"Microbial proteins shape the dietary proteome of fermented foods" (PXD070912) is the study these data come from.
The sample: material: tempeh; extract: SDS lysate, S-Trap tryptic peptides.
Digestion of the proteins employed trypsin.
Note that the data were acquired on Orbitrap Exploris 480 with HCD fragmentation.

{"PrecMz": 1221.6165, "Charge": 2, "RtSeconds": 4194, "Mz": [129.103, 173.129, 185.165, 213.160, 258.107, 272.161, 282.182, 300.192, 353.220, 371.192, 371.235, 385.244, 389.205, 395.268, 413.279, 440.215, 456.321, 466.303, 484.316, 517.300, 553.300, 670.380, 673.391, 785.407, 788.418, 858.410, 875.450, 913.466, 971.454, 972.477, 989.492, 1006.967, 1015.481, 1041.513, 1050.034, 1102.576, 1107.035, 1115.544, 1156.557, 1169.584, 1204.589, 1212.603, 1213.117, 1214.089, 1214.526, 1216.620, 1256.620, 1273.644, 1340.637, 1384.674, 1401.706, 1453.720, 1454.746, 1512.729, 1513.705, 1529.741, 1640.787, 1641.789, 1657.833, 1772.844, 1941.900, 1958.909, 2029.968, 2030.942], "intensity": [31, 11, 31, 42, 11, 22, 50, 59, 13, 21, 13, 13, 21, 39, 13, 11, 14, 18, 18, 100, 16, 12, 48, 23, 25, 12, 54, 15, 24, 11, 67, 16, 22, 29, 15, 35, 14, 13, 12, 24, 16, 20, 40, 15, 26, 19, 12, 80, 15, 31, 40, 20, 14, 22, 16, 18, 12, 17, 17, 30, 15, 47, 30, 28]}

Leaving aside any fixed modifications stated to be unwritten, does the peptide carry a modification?
No, nothing to report.

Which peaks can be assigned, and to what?
389.205: y3, 517.300: y4, 673.391: y6, 788.418: y7, 875.450: y8, 989.492: y9, 1102.576: y10, 1216.620: y11, 1273.644: y12, 1401.706: y13, 1657.833: y15, 1772.844: y16, 1958.909: y18, 2029.968: y19, 1015.481: y19 2+, 1115.544: y21 2+, 213.160: b2, 300.192: b3, 413.279: b4, 484.316: b5, 670.380: b7, 785.407: b8, 913.466: b9, 1169.584: b11, 1340.637: b13, 1453.720: b14, 371.192: y3-H2O, 972.477: y9-NH3, 1256.620: y12-NH3, 1384.674: y13-NH3, 1512.729: y14-NH3, 1640.787: y15-NH3, 1941.900: y18-NH3, 971.454: y18-NH3 2+, 1006.967: y19-NH3 2+, 1107.035: y21-NH3 2+, 1156.557: y22-NH3 2+, 282.182: b3-H2O, 395.268: b4-H2O, 466.303: b5-H2O, 185.165: a2, 456.321: a5, 1212.603: p-H2O 2+, 258.107: int(QE), 272.161: int(SIA), 1641.789: y15-NH3 M+1

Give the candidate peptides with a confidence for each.
LVSIAGEDQQQGNLNSDGVKQEL
Confidence: 99%